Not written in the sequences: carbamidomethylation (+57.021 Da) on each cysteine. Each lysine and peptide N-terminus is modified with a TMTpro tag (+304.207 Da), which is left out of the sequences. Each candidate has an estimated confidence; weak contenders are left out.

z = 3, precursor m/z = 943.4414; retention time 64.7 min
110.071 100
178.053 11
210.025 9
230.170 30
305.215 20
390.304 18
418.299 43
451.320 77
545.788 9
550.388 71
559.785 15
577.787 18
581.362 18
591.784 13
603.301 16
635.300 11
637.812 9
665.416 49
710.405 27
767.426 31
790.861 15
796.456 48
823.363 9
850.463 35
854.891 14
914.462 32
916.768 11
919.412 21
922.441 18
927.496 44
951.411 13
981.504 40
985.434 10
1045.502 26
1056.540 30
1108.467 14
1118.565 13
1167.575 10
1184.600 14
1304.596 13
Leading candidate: IYEGM(+15.99)MHSSCQQEMMDVK
Certainty: confident, 98%
Modifications: oxidation on M5 | Share of listed intensity explained: 76% | Backbone bonds with an ion: 15 of 17 | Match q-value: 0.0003 | Source protein: Acyl-protein thioesterase 1 (Lypla1, P97823) | Residues: 202-219 | Protein's organism: Mus musculus | Observed mass: 2827.302 Da | Residues whose order the peaks leave open: S9-Q11
Peak assignments:
- immonium H, 110.07
- tag ion, 305.22
- a1, 390.30
- b1, 418.30
- y1, 451.32
- y2, 550.39
- b2, 581.36
- b7++, 591.78
- b8++, 635.30
- y3, 665.42
- b3, 710.41
- b4, 767.43
- y4, 796.46
- b5-CH4SO, 850.46
- b5, 914.46
- y5, 927.50
- b13++, 951.41
- b6-CH4SO, 981.50
- b6, 1045.50
- y6, 1056.54
- b7-CH4SO, 1118.57
- y7-NH3, 1167.58
- y7, 1184.60

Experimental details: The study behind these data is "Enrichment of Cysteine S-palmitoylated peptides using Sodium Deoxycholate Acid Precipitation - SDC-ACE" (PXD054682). Species listed for the study: Acyrthosiphon pisum and Mus musculus. Sample details: material: tissue membrane protein fraction (pooled TMT mix of six tissues); tmt channels: kidney, heart, brain, liver, brown adipose tissue, white adipose tissue (2 replicates each), tissue mixture; extract: SDC-ACE enriched de-palmitoylated peptides; method: TMTpro labelling, high pH RP fractionation, Orbitrap Exploris 480, HCD; fraction: high pH fraction 05. The protease here was trypsin. Fragmentation was carried out by HCD.